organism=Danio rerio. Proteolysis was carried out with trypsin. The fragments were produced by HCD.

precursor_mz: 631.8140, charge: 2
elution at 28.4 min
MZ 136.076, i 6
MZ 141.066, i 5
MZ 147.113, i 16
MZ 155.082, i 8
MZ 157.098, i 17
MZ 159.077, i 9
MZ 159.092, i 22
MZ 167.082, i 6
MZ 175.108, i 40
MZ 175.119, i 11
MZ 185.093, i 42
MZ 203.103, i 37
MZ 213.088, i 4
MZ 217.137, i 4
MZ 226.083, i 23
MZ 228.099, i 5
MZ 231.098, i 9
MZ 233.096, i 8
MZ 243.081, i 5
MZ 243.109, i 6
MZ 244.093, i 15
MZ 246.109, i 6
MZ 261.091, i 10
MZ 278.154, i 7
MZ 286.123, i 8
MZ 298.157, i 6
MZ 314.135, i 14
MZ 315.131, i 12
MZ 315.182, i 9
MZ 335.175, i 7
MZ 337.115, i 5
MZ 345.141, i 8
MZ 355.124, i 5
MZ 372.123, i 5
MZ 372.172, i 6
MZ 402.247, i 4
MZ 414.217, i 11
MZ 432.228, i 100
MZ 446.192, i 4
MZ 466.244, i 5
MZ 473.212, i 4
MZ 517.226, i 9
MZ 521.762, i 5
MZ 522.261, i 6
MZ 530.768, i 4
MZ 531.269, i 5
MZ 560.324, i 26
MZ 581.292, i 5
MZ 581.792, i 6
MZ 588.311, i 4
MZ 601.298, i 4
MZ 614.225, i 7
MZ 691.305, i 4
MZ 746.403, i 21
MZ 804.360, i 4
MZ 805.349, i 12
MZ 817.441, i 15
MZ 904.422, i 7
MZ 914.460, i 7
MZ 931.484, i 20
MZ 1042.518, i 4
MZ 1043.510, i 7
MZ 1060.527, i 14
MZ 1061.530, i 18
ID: TTENAWKPGMK
ID confidence: 99%
Mods: none | Bonds covered: 10 of 10 | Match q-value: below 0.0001 | From protein: Eukaryotic translation initiation factor 4 gamma 3 isoform X1 (eif4g3b, A0AC58IL91) | Order taken from the database: none
Marked peaks: 147.113 (y1+) | 278.154 (y2+) | 335.175 (y3+) | 432.228 (y4+) | 560.324 (y5+) | 746.403 (y6+) | 817.441 (y7+) | 931.484 (y8+) | 466.244 (y8++) | 1060.527 (y9+) | 530.768 (y9++) | 581.292 (y10++) | 203.103 (b2+) | 446.192 (b4+) | 517.226 (b5+) | 414.217 (y4-H2O+) | 914.460 (y8-NH3+) | 1042.518 (y9-H2O+) | 1043.510 (y9-NH3+) | 521.762 (y9-H2O++) | 185.093 (b2-H2O+) | 314.135 (b3-H2O+) | 175.108 (a2+) | 155.082 (int. PG) | 213.088 (int. TE-H2O) | 226.083 (int. EN-H2O) | 231.098 (int. TE) | 244.093 (int. EN) | 286.123 (int. PGM) | 315.131 (int. ENA) | 315.182 (int. WK) | 345.141 (int. TEN) | 159.092 (W immonium) | 522.261 (y9-H2O++ 13C) | 531.269 (y9++ 13C) | 581.792 (y10++ 13C) | 1061.530 (y9+ 13C)